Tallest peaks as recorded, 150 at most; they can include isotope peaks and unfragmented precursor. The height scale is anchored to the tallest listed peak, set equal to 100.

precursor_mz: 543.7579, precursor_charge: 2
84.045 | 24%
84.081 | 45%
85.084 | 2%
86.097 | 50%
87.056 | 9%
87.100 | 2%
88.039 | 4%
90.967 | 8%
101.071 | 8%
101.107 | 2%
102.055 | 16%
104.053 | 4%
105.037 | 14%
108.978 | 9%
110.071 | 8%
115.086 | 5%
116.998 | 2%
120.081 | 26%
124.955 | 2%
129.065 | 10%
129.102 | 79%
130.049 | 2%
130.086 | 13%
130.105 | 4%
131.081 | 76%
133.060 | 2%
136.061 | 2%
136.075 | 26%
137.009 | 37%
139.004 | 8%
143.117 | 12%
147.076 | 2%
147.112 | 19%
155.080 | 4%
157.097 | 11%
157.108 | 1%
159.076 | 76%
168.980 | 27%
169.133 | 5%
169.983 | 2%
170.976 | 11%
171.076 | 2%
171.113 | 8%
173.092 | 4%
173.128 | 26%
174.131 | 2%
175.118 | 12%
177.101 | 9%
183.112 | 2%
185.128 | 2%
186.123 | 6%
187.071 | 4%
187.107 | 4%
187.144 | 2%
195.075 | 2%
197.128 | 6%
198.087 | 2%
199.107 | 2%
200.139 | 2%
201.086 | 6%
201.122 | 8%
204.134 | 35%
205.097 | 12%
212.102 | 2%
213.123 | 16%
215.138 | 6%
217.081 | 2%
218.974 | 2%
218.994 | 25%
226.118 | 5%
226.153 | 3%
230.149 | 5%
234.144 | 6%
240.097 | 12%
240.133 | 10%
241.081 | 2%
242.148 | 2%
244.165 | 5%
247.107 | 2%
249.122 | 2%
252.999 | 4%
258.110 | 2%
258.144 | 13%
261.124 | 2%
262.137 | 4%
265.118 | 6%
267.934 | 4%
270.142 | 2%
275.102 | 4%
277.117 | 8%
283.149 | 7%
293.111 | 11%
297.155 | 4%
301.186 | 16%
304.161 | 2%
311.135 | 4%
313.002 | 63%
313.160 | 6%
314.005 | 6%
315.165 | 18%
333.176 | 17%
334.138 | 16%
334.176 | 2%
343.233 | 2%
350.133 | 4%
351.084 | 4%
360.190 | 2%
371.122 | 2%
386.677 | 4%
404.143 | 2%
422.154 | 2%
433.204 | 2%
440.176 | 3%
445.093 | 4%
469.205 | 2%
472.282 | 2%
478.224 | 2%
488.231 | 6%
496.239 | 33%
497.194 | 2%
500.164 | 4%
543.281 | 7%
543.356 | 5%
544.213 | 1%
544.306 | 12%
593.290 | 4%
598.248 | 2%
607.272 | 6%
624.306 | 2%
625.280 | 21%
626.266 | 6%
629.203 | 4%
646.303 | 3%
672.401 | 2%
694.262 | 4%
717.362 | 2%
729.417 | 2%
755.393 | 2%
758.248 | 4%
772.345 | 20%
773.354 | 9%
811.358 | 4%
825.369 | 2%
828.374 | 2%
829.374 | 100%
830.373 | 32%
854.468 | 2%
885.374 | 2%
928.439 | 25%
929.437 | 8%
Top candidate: SAVGFEYQ[Deamidated]GK (confidence 99%)
Mods: deamidation on Q8
Monoisotopic mass: 1085.5029 Da
Precursor mass error: -1.6 ppm
Matched intensity: 59%
Ions assigned: y1 = 147.112; y2 = 204.134; y3 = 333.176; y4 = 496.239; y5 = 625.280; y6 = 772.345; y6++ = 386.677; y7 = 829.374; y8 = 928.439; b2 = 159.076; b3 = 258.144; b4 = 315.165; y1-H2O = 129.102; y1-NH3 = 130.086; y2-H2O = 186.123; y2-NH3 = 187.107; y5-H2O = 607.272; y7-H2O = 811.358; b3-H2O = 240.133; b4-H2O = 297.155; a2 = 131.081; a3 = 230.149; internal-AV-CO = 143.117; internal-VG = 157.097; internal-AV = 171.113; internal-GF-CO = 177.101; internal-Q[Deamidated]G = 187.071; internal-GF = 205.097; internal-FE-CO = 249.122; internal-EY-CO = 265.118; internal-EY-H2O = 275.102; internal-FE = 277.117; internal-EY = 293.111; internal-GFE = 334.138; internal-YQ[Deamidated]G = 350.133; internal-EYQ[Deamidated]-H2O = 404.143; internal-EYQ[Deamidated] = 422.154; internal-VGFE = 433.204; imm. E-H2O = 84.045; imm. K-NH3 = 84.081; imm. K = 101.107; imm. E = 102.055; imm. F = 120.081; imm. Y = 136.075; imm. K-NH3 iso1 = 85.084; y1-H2O iso1 = 130.105; y3 iso1 = 334.176; y6 iso1 = 773.354; y7 iso1 = 830.373; y8 iso1 = 929.437

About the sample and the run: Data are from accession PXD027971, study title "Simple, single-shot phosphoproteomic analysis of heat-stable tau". The study covers Macaca mulatta and Rattus norvegicus. Recorded for this sample: material: dorsolateral prefrontal cortex; time: 15.5 years of age; age group: young; extract: heat-stable fraction, total lysate (unenriched). The sample was digested using trypsin. The instrument was Q Exactive.